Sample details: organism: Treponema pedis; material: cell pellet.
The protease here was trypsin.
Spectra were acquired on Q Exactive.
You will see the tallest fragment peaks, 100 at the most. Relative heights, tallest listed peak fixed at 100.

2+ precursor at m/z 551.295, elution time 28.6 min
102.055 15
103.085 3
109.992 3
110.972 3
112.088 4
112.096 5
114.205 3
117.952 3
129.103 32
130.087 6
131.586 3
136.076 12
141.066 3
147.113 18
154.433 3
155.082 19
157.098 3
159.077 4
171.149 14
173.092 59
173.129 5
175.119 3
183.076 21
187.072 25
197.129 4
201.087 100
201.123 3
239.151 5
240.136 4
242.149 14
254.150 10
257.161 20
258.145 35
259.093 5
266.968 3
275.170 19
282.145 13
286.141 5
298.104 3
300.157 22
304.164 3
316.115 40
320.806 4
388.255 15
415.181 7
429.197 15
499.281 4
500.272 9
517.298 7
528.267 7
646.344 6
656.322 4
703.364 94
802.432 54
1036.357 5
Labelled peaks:
y1	147.11
y2	275.17
y3	388.26
y4	517.30
y5	646.34
y6	703.36
y7	802.43
b2	201.09
b3	300.16
y1-18	129.10
y1-17	130.09
y2-18	257.16
y2-17	258.15
y4-17	500.27
b2-18	183.08
b3-18	282.15
a1	102.06
a2	173.09
VG internal	157.10
GE-28 internal	159.08
GE internal	187.07
LQ internal	242.15
EE internal	259.09
VGE internal	286.14
GEE-18 internal	298.10
GEE internal	316.12
VGEE internal	415.18
GEEL internal	429.20
Best match: EAVVGEELQK
Match probability: 99%
Mods: none | Theoretical neutral mass: 1100.5714 Da | Matched intensity: 83% | Cleavages seen: 8 of 9 | Protein match: Protein GrpE (grpE, S5ZVZ4) | Residues: 209-218